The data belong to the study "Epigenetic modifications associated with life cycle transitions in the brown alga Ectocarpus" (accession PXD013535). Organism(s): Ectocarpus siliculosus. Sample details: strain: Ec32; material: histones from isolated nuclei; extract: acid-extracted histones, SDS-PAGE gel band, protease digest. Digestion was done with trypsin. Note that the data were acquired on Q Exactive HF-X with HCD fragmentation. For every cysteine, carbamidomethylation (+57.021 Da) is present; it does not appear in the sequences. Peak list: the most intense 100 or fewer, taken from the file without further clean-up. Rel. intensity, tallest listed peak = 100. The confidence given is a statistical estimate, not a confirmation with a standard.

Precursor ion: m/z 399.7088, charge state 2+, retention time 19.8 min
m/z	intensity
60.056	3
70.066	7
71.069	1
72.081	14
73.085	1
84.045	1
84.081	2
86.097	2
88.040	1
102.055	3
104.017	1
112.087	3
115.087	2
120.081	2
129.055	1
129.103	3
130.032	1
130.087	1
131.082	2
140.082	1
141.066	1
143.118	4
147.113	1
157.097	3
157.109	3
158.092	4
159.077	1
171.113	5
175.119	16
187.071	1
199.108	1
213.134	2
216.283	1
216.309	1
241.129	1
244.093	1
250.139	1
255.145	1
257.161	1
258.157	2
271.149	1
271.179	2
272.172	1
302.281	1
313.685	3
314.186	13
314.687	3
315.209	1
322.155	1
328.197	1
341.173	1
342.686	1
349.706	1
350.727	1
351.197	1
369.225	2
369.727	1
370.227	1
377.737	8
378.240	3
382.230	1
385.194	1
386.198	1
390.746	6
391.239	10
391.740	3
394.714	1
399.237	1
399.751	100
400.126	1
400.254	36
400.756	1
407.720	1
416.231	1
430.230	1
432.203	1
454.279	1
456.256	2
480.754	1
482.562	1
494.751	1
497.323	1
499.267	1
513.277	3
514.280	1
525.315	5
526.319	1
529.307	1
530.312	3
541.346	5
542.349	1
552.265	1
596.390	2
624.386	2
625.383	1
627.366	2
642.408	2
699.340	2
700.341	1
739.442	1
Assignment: VGEGPSPR
Certainty: secure, 98%
Molecular formula: C33H55N11O12 | Monoisotopic mass: 797.4032 Da | Precursor mass error: -0.1 ppm | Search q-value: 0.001 | Organism: Ectocarpus siliculosus
Annotated peaks: 175.119 y1, 272.172 y2, 456.256 y4, 513.277 y5, 699.340 y7, 157.097 b2, 157.109 y1-H2O, 158.092 y1-NH3, 255.145 y2-NH3, 341.173 y7-H2O 2+, 129.103 a2, 244.093 int GEG, 70.066 imm. P, 72.081 imm. V, 84.045 imm. E-H2O, 102.055 imm. E, 112.087 imm. R-NH3, 71.069 imm. P isotope, 73.085 imm. V isotope, 514.280 y5 isotope, 700.341 y7 isotope